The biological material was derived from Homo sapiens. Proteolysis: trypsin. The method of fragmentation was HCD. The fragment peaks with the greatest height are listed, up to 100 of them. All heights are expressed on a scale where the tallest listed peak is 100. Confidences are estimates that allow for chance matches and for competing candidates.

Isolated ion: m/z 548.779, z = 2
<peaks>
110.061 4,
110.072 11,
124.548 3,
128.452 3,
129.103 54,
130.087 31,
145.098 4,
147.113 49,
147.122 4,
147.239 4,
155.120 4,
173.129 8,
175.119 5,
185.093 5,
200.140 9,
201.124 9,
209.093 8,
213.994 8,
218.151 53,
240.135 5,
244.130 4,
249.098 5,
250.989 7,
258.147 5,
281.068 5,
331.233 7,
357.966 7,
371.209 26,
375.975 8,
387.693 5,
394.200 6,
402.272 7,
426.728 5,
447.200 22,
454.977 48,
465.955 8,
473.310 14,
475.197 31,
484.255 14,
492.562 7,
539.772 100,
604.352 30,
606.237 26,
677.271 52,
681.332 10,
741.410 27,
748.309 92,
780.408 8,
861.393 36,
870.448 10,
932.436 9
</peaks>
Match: EPEHMAALAK, probability 99%
Modified residues: none
Bonds covered: 9 of 9
Protein match: C-Jun-amino-terminal kinase-interacting protein 1 (MAPK8IP1, Q9UQF2)
Location: 550-559
Neutral mass: 1095.543 Da
Residues whose order the peaks leave open: none
Labelled peaks:
147.113,y1
218.151,y2
331.233,y3
402.272,y4
473.310,y5
604.352,y6
741.410,y7
371.209,y7++
870.448,y8
484.255,y9++
129.103,y1-H2O
130.087,y1-NH3
200.140,y2-H2O
201.124,y2-NH3
426.728,y8-H2O++
209.093,b2-H2O
475.197,b4-H2O
606.237,b5-H2O
677.271,b6-H2O
748.309,b7-H2O
861.393,b8-H2O
932.436,b9-H2O
539.772,p-H2O++
110.072,immonium H